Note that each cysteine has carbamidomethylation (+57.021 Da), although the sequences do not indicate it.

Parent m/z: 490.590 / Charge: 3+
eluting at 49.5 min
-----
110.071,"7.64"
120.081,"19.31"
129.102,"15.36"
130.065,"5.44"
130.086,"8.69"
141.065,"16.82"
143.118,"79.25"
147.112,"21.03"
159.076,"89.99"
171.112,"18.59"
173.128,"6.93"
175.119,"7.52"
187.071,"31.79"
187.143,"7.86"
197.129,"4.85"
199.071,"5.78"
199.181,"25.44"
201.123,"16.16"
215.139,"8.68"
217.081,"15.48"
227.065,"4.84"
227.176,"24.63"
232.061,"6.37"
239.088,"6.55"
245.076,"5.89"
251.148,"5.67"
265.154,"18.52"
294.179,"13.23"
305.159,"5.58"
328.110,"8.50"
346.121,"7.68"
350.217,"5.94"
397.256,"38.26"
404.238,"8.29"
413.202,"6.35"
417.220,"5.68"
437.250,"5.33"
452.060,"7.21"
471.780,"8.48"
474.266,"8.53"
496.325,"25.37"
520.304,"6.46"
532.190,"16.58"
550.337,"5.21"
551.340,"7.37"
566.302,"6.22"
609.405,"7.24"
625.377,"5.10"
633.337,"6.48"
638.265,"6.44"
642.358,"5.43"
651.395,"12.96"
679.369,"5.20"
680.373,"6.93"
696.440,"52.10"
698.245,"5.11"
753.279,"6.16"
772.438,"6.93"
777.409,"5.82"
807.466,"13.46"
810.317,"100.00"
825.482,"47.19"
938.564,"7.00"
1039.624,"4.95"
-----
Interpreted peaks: 159.076 [a2] | 696.440 [y6] | 825.482 [y7] | 397.256 [y3] | 187.071 [b2] | 496.325 [y4] | 147.112 [y1] | 532.190 [b5] | 201.123 [int(SL)] | 217.081 [int(DT)] | 129.102 [y1-H2O] | 807.466 [y7-H2O] | 130.086 [y1-NH3] | 215.139 [int(TL)] | 404.238 [y7-H2O^2] | 187.143 [int(TL-CO)] | 110.071 [immonium H] | 609.405 [y5] | 938.564 [y8] | 173.128 [int(SL-CO)] | 633.337 [y11-H2O^2] | 520.304 [y9^2] | 350.217 [int(LVH)] | 245.076 [int(ED)] | 199.071 [int(DT-H2O)] | 251.148 [int(HI)] | 642.358 [y11^2] | 437.250 [int(SLVH)] | 1039.624 [y9] | 197.129 [int(TL-H2O)] | 227.065 [int(ED-H2O)]
Shortlist:
1. DAEDTLQ[+0.9840]SLVHIK: 0.99
Modifications: deamidation on Q7 | Calculated mass: 1468.7409 Da | From protein: Tektin-3 (TEKT3, Q9BXF9) | Protein positions: 440-452 | Taxon: Homo sapiens

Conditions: Origin (species): Homo sapiens. Digested with trypsin. Fragmented by HCD.